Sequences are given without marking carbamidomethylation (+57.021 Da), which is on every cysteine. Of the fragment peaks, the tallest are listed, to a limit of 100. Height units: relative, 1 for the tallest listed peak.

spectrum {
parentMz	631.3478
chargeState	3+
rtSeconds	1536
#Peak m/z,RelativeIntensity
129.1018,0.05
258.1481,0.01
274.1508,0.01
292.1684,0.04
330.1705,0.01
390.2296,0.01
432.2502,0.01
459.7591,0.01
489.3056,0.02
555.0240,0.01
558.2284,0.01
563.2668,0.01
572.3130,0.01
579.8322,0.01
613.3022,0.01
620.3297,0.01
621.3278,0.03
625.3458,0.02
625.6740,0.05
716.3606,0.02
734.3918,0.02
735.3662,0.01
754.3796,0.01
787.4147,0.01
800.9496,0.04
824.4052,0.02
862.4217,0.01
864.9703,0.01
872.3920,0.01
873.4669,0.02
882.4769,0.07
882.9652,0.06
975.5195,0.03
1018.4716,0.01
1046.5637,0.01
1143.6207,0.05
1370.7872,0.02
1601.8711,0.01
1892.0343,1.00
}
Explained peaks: 390.2296 y4; 489.3056 y5; 734.3918 y7; 975.5195 y9; 1046.5637 y10; 1143.6207 y11; 572.3130 y11^2+; 1370.7872 y13; 800.9496 y15^2+; 882.4769 y16^2+; 292.1684 b2; 621.3278 b5; 579.8322 b10^2+; 787.4147 b14^2+; 873.4669 b16^2+; 129.1018 y1-H2O; 274.1508 b2-H2O; 864.9703 b16-NH3^2+; 625.3458 prec-H2O^3+; 625.6740 prec-NH3^3+; 1892.0343 prec
Proposed peptide: KYTEVKPALQNMVAATK [0.99]
Modified residues: none; Theoretical neutral mass: 1891.0237 Da; Error: -1.1 ppm; Bonds covered: 12 of 16; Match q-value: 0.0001; Measured neutral mass: 1891.022 Da

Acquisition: Taxon: Actinidia chinensis. Sample details: material: extracellular vesicles from pollen; treatment: germinated pollen; medium: germination medium (10% sucrose, boric acid, calcium nitrate). The protease used was trypsin. Note that the instrument was TripleTOF 6600.